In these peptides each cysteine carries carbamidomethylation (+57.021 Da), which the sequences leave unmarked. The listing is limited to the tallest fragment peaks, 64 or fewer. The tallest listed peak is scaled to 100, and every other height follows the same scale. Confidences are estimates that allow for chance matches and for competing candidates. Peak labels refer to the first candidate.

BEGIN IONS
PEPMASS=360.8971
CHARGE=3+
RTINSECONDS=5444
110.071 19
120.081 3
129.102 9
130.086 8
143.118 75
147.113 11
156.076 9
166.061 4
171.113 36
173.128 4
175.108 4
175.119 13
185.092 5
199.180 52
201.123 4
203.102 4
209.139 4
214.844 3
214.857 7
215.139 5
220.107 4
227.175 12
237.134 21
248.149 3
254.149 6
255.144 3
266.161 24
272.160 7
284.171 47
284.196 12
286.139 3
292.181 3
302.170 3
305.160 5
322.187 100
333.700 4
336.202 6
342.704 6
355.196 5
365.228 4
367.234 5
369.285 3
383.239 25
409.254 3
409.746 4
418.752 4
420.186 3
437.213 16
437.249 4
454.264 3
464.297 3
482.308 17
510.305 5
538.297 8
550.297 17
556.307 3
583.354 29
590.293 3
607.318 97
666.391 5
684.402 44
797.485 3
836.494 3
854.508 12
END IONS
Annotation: a2 at 199.18; y2 at 284.17; y6 at 684.40; y5 at 583.35; y3 at 383.24; y2-H2O at 266.16; immonium H at 110.07; y4 at 482.31; b3 at 284.20; b2 at 227.18; y8 at 854.51; y1 at 147.11; y1-H2O at 129.10; y1-NH3 at 130.09; internal-GLT at 272.16; internal-VVH at 336.20; y6++ at 342.70; internal-GLT-H2O at 254.15; y6-H2O at 666.39; y8-H2O++ at 418.75; y3-H2O at 365.23; internal-TVVH at 437.25; y6-H2O++ at 333.70; y5++ at 292.18; y7 at 797.49; y4-H2O at 464.30; internal-TTV at 302.17; y8-H2O at 836.49
Candidate: LLGLTTVVHK, 99%
Calculated mass: 1079.6703 Da
Intensity explained: 44%
Cleavages seen: 8 of 9
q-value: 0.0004
Order not fixed by the main ion series: none

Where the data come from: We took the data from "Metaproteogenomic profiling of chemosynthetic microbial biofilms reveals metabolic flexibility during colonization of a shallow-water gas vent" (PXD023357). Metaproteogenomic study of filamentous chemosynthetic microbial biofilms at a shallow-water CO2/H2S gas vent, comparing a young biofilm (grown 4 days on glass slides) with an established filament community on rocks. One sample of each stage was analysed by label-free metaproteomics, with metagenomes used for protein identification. Sample details: organism: microbial mat metagenome (Epsilon- and Gammaproteobacteria); material: filamentous microbial biofilm; setting: shallow-water marine gas vent, about 3 m depth; extract: total protein, Laemmli buffer and urea, in-gel trypsin digest; method: label-free nanoLC-MS/MS, C18, Q Exactive HF, data-dependent acquisition. Proteins were subjected to digestion with trypsin.